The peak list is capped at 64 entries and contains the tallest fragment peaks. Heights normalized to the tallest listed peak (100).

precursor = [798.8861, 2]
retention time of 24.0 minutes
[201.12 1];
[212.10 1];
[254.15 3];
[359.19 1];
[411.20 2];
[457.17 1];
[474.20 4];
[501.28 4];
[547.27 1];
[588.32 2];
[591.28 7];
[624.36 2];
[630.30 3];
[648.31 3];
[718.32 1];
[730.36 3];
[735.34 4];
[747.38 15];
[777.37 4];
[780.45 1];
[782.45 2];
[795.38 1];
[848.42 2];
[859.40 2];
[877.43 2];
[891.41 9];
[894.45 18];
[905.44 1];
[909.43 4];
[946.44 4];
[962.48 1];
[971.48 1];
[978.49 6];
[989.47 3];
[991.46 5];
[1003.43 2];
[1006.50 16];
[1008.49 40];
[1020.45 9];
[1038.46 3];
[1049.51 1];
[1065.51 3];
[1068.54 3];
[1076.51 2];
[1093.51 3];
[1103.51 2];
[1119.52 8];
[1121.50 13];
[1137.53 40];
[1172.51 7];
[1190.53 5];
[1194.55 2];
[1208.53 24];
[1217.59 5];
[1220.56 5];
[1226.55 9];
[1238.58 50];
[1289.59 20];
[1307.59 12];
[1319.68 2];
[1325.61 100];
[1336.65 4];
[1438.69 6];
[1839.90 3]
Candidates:
* ASISTENFRPNFDV | very high, 99%
PTMs: none | Elemental formula: C70H105N19O24 | Monoisotopic mass: 1595.7580 Da | Share of listed intensity explained: 67% | Bonds covered: 9 of 13 | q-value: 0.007 | Precursor neutral mass: 1595.758 Da
Peaks accounted for: internal SI 201.12, internal PN 212.10, b3-H2O 254.15, internal PNFD 474.20, internal ENFR 547.27, y5 591.28, y6-NH3 730.36, y6 747.38, y7 894.45, a9 978.49, b9-NH3 989.47, y8-NH3 991.46, b9 1006.50, y8 1008.49, y9-H2O 1119.52, y9 1137.53, b11 1217.59, y10-H2O 1220.56, y10 1238.58, y11-H2O 1307.59, y11 1325.61, y12 1438.69

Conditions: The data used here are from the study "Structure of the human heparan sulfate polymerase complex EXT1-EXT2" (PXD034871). Sampled organism(s): Homo sapiens. Recorded for this sample: strain: FreeStyle 293-F; material: purified recombinant protein complex (EXT1-EXT2); genotype: co-expression of N-terminally truncated EXT1 and EXT2 (His-tagged, secreted); extract: in-gel trypsin digest. Enzymatic digestion was performed using trypsin. The instrument used was Q Exactive.